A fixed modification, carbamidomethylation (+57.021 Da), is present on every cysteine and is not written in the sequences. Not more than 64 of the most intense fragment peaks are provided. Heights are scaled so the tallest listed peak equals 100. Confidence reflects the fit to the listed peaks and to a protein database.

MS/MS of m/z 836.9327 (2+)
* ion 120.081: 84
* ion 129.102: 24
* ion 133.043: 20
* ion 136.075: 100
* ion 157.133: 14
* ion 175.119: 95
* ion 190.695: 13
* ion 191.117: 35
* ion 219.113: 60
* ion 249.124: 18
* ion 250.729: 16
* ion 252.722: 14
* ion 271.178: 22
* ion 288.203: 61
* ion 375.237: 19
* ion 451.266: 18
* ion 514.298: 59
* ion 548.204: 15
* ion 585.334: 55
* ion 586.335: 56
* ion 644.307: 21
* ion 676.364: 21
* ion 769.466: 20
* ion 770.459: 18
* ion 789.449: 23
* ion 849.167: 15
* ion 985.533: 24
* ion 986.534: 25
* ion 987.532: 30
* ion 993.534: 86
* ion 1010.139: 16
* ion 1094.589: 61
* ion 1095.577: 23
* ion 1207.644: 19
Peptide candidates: {"YGTGSLTGFLSVDTVR": 0.90}
Calculated mass: 1671.8468 Da
Precursor mass error: +2.4 ppm
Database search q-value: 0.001
Explained peaks:
  120.081 imm F
  136.075 imm Y
  175.119 y1
  375.237 y3
  676.364 y6
  789.449 y7
  993.534 y9
  1094.589 y10

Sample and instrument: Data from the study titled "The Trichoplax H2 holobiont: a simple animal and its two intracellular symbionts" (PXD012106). Origin (species): Trichoplax sp. H2. Experimental condition: material: whole animals. Digest: trypsin. Note that the data were acquired on Q Exactive with HCD fragmentation.